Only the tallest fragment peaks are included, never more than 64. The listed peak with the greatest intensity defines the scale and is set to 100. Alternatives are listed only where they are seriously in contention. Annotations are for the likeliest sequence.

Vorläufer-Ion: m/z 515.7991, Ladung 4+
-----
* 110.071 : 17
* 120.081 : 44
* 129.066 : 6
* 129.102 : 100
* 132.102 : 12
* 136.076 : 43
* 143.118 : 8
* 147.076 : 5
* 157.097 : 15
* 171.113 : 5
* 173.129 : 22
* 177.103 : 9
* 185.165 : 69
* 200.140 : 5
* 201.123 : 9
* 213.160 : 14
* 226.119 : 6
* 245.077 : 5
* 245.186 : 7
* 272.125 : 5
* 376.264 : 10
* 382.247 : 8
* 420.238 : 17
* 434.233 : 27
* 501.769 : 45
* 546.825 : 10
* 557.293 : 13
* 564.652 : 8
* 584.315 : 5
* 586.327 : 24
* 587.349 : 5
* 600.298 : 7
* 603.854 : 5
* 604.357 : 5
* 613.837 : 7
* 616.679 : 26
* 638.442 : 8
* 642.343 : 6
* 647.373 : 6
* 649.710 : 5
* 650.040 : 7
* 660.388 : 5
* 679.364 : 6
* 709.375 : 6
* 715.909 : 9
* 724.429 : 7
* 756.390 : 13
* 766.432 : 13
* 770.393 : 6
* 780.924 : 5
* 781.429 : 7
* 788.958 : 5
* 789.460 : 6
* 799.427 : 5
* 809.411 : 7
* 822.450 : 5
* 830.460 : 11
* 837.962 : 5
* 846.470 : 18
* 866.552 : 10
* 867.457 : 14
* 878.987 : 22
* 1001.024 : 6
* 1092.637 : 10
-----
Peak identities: 110.07 [immonium H] | 132.10 [y(1)] | 185.17 [a(2)] | 213.16 [b(2)] | 245.19 [y(2)] | 272.13 [int. GVD] | 376.26 [y(6)^2+] | 382.25 [y(3)] | 546.83 [y(9)^2+] | 564.65 [y(14)^3+] | 603.85 [y(10)^2+] | 604.36 [y(10)^2+ 13C] | 616.68 [y(16)^3+] | 638.44 [y(5)] | 649.71 [y(17)^3+] | 650.04 [y(17)^3+ 13C] | 660.39 [y(11)^2+] | 724.43 [y(12)^2+] | 788.96 [y(13)^2+] | 789.46 [y(13)^2+ 13C] | 837.96 [y(14)-17^2+] | 846.47 [y(14)^2+] | 866.55 [y(7)] | 1092.64 [y(9)]
Top hit: LVGVDEKLNPEDIKKHLL, high
PTMs: none
Formula: C93H158N24O28
Precursor mass error: -0.2 ppm
Bond coverage: 14 of 17
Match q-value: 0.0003
Taxon: Homo sapiens
Observed mass: 2059.167 Da
Residues the ladder does not order: G3-V4, P10-E11

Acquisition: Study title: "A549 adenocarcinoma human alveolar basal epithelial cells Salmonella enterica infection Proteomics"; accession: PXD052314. Organisms in this study: Escherichia coli and Homo sapiens. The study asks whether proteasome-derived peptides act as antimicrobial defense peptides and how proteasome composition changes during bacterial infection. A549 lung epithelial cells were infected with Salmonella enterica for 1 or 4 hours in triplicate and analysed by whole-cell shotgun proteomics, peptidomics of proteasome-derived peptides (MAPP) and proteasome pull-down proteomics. Sample details: strain: A549; material: cells. Which protease was used? None; the peptides were measured undigested. The spectra come from Orbitrap Exploris 480, and fragmentation was by HCD.